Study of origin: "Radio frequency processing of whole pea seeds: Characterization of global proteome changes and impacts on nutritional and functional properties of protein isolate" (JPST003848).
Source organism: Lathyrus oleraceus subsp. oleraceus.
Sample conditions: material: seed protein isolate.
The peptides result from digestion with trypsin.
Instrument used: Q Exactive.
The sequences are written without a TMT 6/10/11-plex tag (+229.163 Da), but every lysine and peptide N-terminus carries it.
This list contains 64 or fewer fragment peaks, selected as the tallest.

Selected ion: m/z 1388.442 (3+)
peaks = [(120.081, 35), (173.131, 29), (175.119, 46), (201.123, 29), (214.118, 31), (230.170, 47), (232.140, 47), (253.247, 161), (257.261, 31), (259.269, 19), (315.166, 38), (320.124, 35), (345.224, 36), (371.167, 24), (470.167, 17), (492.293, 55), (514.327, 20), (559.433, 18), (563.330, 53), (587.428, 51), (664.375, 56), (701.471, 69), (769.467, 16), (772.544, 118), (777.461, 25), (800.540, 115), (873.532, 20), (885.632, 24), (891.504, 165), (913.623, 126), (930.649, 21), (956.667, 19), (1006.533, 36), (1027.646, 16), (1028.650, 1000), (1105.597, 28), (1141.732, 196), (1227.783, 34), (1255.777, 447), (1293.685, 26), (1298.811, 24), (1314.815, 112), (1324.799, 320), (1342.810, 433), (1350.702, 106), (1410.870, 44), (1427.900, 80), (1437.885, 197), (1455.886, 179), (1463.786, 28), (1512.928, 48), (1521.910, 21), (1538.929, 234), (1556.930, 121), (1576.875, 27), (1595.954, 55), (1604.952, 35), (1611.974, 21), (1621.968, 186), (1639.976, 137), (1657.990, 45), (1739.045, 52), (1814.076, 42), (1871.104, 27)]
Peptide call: KNVLDINSLTTVGGVIGQGFDILGSTVDNLTAFLGR
Conf.: 0.99
PTMs: only the fixed ones; Formula: C180[13C]8H310N46[15N]2O57; Monoisotopic mass: 4162.3044 Da; Bonds covered: 27 of 35; Precursor neutral mass: 4162.304 Da
Annotation:
- b5, 1028.650
- b7, 1255.777
- b8, 1342.810
- b8-H2O, 1324.799
- b10-H2O, 1538.929
- b9-H2O, 1437.885
- b6, 1141.732
- b9, 1455.886
- y8, 891.504
- b11-H2O, 1639.976
- b4, 913.623
- b10, 1556.930
- a3, 772.544
- b3, 800.540
- a8, 1314.815
- y13, 1350.702
- a9, 1427.900
- b2, 701.471
- y6, 664.375
- y4, 492.293
- y5, 563.330
- b12-H2O, 1739.045
- b1, 587.428
- y2, 232.140
- tag ion, 230.170
- y1, 175.119
- b11, 1657.990
- b13, 1814.076
- internal-INS, 315.166
- y9, 1006.533
- y3, 345.224
- immonium F, 120.081
- internal-GFD, 320.124
- a7, 1227.783
- internal-NV, 214.118
- internal-SL, 201.123
- y14, 1463.786
- y10, 1105.597
- b14, 1871.104
- y15, 1576.875
- y12, 1293.685
- y7, 777.461
- a4, 885.632
- a1, 559.433